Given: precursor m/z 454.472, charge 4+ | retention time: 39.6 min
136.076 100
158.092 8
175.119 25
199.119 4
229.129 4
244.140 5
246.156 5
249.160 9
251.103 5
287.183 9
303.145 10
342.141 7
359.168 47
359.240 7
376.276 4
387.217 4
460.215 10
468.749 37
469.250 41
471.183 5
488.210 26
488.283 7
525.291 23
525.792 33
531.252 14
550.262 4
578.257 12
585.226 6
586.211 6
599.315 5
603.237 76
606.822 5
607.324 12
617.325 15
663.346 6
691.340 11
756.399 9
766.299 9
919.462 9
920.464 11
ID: RSDEDYLYREELAR - 0.99
Elemental formula: C77H119N23O28
Calculated monoisotopic mass: 1813.8595 Da
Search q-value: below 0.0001
Protein match: NADPH--cytochrome P450 reductase (Por, P37040)
Order not shown by the fragments: R1-S2
Fragment annotation: 175.119: y1; 246.156: y2; 359.240: y3; 488.283: y4; 617.325: y5; 387.217: y6++; 468.749: y7++; 525.291: y8++; 606.822: y9++; 244.140: b2; 359.168: b3; 488.210: b4; 603.237: b5; 766.299: b6; 158.092: y1-NH3; 229.129: y2-NH3; 599.315: y5-H2O; 756.399: y6-NH3; 919.462: y7-NH3; 342.141: b3-NH3; 471.183: b4-NH3; 585.226: b5-H2O; 586.211: b5-NH3; 460.215: a4; 578.257: internal-YREE; 136.076: imm. Y; 469.250: y7++ isotope

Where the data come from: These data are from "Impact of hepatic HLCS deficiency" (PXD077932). This sample is of Mus musculus origin. The sample: run type: fraction series; material: liver; genotype: Hlcs floxed; time: 24 h fasted; tmt mix: eGFP-injected control and iCre-injected Hlcs liver knockout; fraction: 12. The proteins underwent trypsin digestion. How were the spectra acquired? On Orbitrap Fusion Lumos, using HCD.